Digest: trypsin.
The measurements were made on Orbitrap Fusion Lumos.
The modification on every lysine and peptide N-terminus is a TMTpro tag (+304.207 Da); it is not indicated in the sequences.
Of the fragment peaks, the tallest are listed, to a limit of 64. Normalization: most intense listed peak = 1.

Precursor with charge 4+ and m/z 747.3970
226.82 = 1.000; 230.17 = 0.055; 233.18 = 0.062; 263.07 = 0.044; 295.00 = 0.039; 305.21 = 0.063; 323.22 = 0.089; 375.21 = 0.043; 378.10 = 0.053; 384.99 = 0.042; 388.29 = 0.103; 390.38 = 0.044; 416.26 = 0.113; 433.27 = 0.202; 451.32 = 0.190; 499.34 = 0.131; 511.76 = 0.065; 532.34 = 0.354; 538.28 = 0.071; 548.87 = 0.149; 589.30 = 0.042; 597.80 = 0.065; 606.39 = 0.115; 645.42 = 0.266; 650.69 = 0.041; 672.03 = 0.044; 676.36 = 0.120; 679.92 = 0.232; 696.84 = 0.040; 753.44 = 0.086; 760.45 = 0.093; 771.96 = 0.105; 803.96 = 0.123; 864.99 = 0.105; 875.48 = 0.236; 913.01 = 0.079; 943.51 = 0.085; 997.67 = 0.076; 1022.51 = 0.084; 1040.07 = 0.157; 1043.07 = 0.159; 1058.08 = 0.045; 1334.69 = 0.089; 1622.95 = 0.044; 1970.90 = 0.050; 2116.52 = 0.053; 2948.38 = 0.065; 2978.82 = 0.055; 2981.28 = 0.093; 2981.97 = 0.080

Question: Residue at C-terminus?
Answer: That is lysine (K).

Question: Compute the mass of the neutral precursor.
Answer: 2985.559 Da, from (m/z − 1.00728) × 4.

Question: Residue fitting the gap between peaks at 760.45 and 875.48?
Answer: The spacing comes out at 115.03. That corresponds to aspartate (D), residue mass 115.03.

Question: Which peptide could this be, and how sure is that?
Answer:
1. QVIDDM[Oxidation]ATDATM[Oxidation]FDVNKK (confidence 99%)

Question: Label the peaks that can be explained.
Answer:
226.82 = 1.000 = ?; 230.17 = 0.055 = ?; 233.18 = 0.062 = ?; 263.07 = 0.044 = int DM[Oxidation]; 295.00 = 0.039 = ?; 305.21 = 0.063 = intact tag; 323.22 = 0.089 = ?; 375.21 = 0.043 = ?; 378.10 = 0.053 = int DDM[Oxidation]; 384.99 = 0.042 = ?; 388.29 = 0.103 = ?; 390.38 = 0.044 = ?; 416.26 = 0.113 = ?; 433.27 = 0.202 = b_1; 451.32 = 0.190 = y_1; 499.34 = 0.131 = y_3++; 511.76 = 0.065 = ?; 532.34 = 0.354 = b_2; 538.28 = 0.071 = ?; 548.87 = 0.149 = y_4++; 589.30 = 0.042 = ?; 597.80 = 0.065 = ?; 606.39 = 0.115 = y_5++; 645.42 = 0.266 = b_3; 650.69 = 0.041 = ?; 672.03 = 0.044 = ?; 676.36 = 0.120 = ?; 679.92 = 0.232 = y_6++; 696.84 = 0.040 = ?; 753.44 = 0.086 = y_7++; 760.45 = 0.093 = b_4; 771.96 = 0.105 = y_8-CH4SO++; 803.96 = 0.123 = y_8++; 864.99 = 0.105 = ?; 875.48 = 0.236 = b_5; 913.01 = 0.079 = ?; 943.51 = 0.085 = ?; 997.67 = 0.076 = y_3; 1022.51 = 0.084 = b_6; 1040.07 = 0.157 = ?; 1043.07 = 0.159 = ?; 1058.08 = 0.045 = ?; 1334.69 = 0.089 = ?; 1622.95 = 0.044 = ?; 1970.90 = 0.050 = ?; 2116.52 = 0.053 = ?; 2948.38 = 0.065 = ?; 2978.82 = 0.055 = ?; 2981.28 = 0.093 = ?; 2981.97 = 0.080 = ?

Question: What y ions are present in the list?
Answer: y1, y3, y4, y5, y6, y7 and y8.

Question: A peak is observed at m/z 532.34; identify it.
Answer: For m/z 532.34, the assignment is b_2: the first 2 residues (QV), charge 1+.

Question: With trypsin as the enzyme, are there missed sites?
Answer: The missed-cleavage count is 1, with no cut after K17.

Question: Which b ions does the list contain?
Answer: b1, b2, b3, b4, b5 and b6.